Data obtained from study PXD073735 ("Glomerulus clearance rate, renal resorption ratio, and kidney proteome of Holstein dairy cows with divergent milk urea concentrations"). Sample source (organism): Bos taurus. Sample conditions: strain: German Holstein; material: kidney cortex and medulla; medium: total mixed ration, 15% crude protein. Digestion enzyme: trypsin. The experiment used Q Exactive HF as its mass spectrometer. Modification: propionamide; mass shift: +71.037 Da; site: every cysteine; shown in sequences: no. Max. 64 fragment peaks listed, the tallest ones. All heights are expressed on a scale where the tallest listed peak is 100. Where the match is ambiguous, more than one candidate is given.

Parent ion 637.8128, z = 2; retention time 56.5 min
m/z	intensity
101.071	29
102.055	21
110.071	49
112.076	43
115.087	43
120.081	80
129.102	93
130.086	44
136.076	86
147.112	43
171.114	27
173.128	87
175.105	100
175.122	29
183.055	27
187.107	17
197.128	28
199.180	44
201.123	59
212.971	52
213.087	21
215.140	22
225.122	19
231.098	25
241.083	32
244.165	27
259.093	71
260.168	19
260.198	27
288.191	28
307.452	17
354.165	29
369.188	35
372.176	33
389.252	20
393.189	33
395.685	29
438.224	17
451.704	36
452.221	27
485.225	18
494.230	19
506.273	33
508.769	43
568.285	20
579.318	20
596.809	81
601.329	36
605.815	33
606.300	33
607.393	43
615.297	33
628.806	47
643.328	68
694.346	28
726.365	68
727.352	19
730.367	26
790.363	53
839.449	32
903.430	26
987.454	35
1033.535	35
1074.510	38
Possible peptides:
* EELLM[+15.9949]HLW[+31.9898]R (90%)
Modified residues: oxidation on M5 and dioxidation on W8 | Mass error: -1.1 ppm | Protein match: Carnosine dipeptidase 1 (CNDP1, F1MWP9) | Neutral mass: 1273.611 Da | Residues whose order the peaks leave open: none
Peak assignments: 259.093: b2, 643.328: y4, 726.365: y5-CH4SO, 790.363: y5, 110.071: imm(H), 628.806: precursor-H2O²⁺, 508.769: y7²⁺, 372.176: b3, 393.189: y2, 506.273: y3, 605.815: precursor-CH4SO²⁺, 241.083: b2-H2O, 839.449: y6-CH4SO, 395.685: y5²⁺, 354.165: b3-H2O, 175.122: y1, 452.221: y6²⁺, 231.098: a2, 102.055: a1